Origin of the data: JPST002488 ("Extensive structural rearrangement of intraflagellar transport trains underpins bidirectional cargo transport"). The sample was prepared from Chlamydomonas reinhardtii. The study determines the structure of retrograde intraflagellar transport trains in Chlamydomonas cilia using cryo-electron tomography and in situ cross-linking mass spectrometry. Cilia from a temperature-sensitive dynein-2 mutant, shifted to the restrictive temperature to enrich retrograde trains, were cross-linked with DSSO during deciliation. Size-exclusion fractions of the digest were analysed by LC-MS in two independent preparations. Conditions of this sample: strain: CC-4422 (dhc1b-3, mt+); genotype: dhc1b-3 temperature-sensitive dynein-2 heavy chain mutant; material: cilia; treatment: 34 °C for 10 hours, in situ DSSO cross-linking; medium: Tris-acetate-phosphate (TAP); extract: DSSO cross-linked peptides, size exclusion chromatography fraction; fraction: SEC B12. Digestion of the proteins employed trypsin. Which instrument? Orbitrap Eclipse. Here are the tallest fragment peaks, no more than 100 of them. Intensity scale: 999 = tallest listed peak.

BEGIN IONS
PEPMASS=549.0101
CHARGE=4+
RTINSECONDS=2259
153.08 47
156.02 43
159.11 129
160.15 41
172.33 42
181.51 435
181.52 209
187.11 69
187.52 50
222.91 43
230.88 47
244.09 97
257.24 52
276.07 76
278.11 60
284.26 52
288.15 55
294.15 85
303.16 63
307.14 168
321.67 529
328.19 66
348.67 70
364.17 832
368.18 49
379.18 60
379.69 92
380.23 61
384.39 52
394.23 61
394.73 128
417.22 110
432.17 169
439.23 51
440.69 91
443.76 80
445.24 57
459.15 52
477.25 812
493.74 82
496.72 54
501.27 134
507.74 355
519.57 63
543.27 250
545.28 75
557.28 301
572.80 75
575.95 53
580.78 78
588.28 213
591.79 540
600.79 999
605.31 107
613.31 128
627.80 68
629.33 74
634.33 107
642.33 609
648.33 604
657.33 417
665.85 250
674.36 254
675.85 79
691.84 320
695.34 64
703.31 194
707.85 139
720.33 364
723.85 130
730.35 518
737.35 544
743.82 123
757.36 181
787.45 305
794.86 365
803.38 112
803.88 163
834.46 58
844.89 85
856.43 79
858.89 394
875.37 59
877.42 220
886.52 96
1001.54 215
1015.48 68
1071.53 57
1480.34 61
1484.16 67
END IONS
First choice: VRGANDTYHVSLC(+57.02)DQLGC(+57.02)K, 0.99
Formula: C90H145N29O31S2 | Theoretical neutral mass: 2192.0103 Da | Neutral mass: 2192.011 Da
Interpreted peaks: int. VS-CO (159.11); int. VS (187.11); int. DQ (244.09); int. C(+57.02)D (276.07); y5++ (303.16); y2 (307.14); b7-H2O++ (348.67); y3 (364.17); y7-NH3++ (432.17); y7++ (440.69); y4 (477.25); b9++ (507.74); b10++ (557.28); y5-NH3 (588.28); b11-H2O++ (591.79); b11++ (600.79); y5 (605.31); b6 (613.31); b12-H2O++ (648.33); b12++ (657.33); y6-NH3 (703.31); y6 (720.33); b13++ (737.35); b14++ (794.86); b15++ (858.89); b8 (877.42)
Apparently also in the isolation window: ASRYPVLVDPQGQGR (3+, m/z 548.29): y4 (417.22); y5 (545.28); y6 (642.33); b6 (674.36); y7 (757.36); b7 (787.45); y8 (856.43); b8 (886.52); b9 (1001.54)